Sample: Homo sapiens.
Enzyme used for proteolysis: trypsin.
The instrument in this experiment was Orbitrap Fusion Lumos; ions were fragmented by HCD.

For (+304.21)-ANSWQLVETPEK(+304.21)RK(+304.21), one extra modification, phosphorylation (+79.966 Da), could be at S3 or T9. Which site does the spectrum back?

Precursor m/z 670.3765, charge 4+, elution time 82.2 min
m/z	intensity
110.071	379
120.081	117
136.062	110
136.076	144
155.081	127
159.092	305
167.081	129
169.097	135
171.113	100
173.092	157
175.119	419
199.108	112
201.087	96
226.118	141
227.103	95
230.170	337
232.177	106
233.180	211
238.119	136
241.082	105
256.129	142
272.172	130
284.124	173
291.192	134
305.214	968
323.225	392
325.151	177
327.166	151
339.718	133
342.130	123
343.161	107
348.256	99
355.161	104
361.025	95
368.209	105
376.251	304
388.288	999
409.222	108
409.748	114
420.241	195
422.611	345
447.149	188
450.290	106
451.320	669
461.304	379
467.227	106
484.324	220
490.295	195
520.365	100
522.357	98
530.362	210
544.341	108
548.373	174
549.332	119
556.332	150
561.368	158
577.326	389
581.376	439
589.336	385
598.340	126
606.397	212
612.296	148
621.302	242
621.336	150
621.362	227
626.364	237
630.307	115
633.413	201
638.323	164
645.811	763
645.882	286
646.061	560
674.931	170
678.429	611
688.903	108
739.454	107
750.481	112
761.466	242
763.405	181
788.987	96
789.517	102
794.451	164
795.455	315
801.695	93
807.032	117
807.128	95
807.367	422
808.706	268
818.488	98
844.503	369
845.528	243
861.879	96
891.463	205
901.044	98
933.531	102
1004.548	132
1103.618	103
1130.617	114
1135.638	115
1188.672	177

For b3 at 577.326, b4 at 763.405 and b5 at 891.463, T9 gives a match and placement on S3 gives none. Localized to T9: (+304.21)-ANSWQLVET(+79.97)PEK(+304.21)RK(+304.21).

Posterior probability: 0.99
Fragment matches:
m/z 159.09: immonium W
m/z 305.21: intact tag
m/z 348.26: a1
m/z 376.25: b1
m/z 422.61: y5^3+
m/z 451.32: y1
m/z 490.30: b2
m/z 520.37: y3^2+
m/z 549.33: a3
m/z 577.33: b3
m/z 633.41: y5^2+
m/z 645.88: parent-98^4+
m/z 674.93: y6-98^2+
m/z 739.45: y7-98^2+
m/z 763.41: b4
m/z 788.99: y8-98^2+
m/z 845.53: y9-98^2+
m/z 891.46: b5
m/z 1004.55: b6
m/z 1103.62: b7